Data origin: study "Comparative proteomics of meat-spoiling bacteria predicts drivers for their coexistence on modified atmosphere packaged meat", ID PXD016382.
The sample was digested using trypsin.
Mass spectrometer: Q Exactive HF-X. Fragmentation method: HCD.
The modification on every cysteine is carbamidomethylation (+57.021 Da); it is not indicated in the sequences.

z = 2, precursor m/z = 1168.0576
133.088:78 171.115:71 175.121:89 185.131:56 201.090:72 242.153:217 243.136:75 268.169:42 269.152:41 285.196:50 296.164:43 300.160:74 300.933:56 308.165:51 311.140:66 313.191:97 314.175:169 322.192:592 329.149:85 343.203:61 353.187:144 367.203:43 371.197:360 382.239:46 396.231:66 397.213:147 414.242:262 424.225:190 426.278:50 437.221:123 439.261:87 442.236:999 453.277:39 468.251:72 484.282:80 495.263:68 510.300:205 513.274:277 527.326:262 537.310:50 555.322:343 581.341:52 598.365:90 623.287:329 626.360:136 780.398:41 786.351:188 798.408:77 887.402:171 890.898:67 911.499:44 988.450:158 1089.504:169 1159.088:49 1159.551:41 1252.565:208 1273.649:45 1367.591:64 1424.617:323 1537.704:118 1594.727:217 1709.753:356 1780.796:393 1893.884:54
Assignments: 171.115 int(GL), 175.121 y1, 185.131 int(AI), 201.090 int(EA), 242.153 b3, 243.136 int(LE), 296.164 int(LEA-18), 300.160 int(GLE), 314.175 int(LEA), 322.192 y2, 343.203 a4, 353.187 b4-18, 371.197 b4, 414.242 a5, 424.225 b5-18, 437.221 y3, 442.236 b5, 527.326 a6, 537.310 b6-18, 555.322 b6, 598.365 a7, 623.287 y5, 626.360 b7, 780.398 b9-18, 786.351 y6, 798.408 b9, 887.402 y7, 890.898 y16(2+), 911.499 b10, 988.450 y8, 1089.504 y9, 1159.551 p-17(2+), 1252.565 y10, 1367.591 y11, 1424.617 y12, 1537.704 y13, 1594.727 y14, 1709.753 y15, 1780.796 y16, 1893.884 y17
Putative IDs:
  AGLEAIAN(+0.98)GLGDYTTTYGEDFR - 99%
Modifications: deamidation on N8 | Bonds covered: 18 of 21 | Protein: 3D-(3,5/4)-trihydroxycyclohexane-1,2-dione acylhydrolase (Decyclizing) (iolD, A0A1D2LCV4) | Location: 347-368 | Taxon: Brochothrix thermosphacta | Neutral mass: 2334.101 Da | Residues the ladder does not order: A1-L3, G18-E19